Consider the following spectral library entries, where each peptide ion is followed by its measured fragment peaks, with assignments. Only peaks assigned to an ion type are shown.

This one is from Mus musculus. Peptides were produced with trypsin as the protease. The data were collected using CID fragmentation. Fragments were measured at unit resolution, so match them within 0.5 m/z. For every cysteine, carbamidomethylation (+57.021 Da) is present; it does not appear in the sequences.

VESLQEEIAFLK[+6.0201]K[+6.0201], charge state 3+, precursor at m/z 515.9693
201.1 (22) "a(2)"; 229.2 (13) "b(2)"; 559.2 (8) "y(9)++"; 618.5 (3) "y(5)"
659.6 (100) "y(11)++"; 723.9 (9) "y(12)++"; 860.5 (3) "y(7)"
Match confidence: strong, 95%

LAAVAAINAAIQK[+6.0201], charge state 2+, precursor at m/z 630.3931
256.2 (18) "b(3)"; 281.3 (14) "y(2)"; 327.2 (18) "a(4)"; 355.2 (26) "b(4)"
394.2 (66) "y(3)"; 398.3 (13) "a(5)"; 426.2 (37) "b(5)"; 465.3 (47) "y(4)"
466.3 (13) "y(4) 13C"; 497.2 (35) "b(6)"; 498.2 (12) "b(6) 13C"; 536.3 (23) "y(5)"
610.3 (42) "b(7)"; 611.2 (23) "b(7) 13C"; 621.5 (64) "precursor-H2O++"; 650.3 (53) "y(6)"
763.4 (58) "y(7)"; 764.3 (25) "y(7) 13C"; 795.4 (30) "b(9)"; 834.5 (34) "y(8)"
835.5 (23) "y(8) 13C"; 866.5 (60) "b(10)"; 867.5 (23) "b(10) 13C"; 905.5 (100) "y(9)"
906.5 (28) "y(9) 13C"; 979.7 (29) "b(11)"
Match confidence: very strong, 99%

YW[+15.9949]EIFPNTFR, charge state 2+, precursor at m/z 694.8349
366.2 (56) "b(2)"; 367.2 (14) "b(2) 13C"; 423.2 (9) "y(3)"; 495.1 (25) "b(3)"
537.4 (7) "y(4)"; 613.3 (7) "y(9)++"; 634.2 (75) "y(5)"; 727.3 (11) "a(5)"
737.2 (9) "b(5)-H2O"; 755.3 (39) "b(5)"; 781.4 (100) "y(6)"; 782.3 (31) "y(6) 13C"
894.5 (40) "y(7)"; 895.3 (16) "y(7) 13C"; 1023.5 (80) "y(8)"; 1024.5 (22) "y(8) 13C"
Match confidence: strong, 90%

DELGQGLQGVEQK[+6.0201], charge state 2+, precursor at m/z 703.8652
245.2 (22) "b(2)"; 410.3 (42) "y(3)"; 415.2 (24) "b(4)"; 566.4 (84) "y(5)"
582.1 (50) "y(11)++"; 694.5 (58) "y(6)"; 713.3 (17) "b(7)"; 807.3 (19) "y(7)"
824.4 (19) "b(8)-NH3"; 841.3 (74) "b(8)"; 842.3 (30) "b(8) 13C"; 864.5 (100) "y(8)"
865.3 (19) "y(8) 13C"; 979.5 (21) "b(10)-H2O"; 992.7 (17) "y(9)"; 997.5 (56) "b(10)"
1049.6 (65) "y(10)"; 1050.5 (19) "y(10) 13C"; 1109.5 (17) "b(11)-NH3"; 1126.5 (20) "b(11)"
Match confidence: very strong, 99%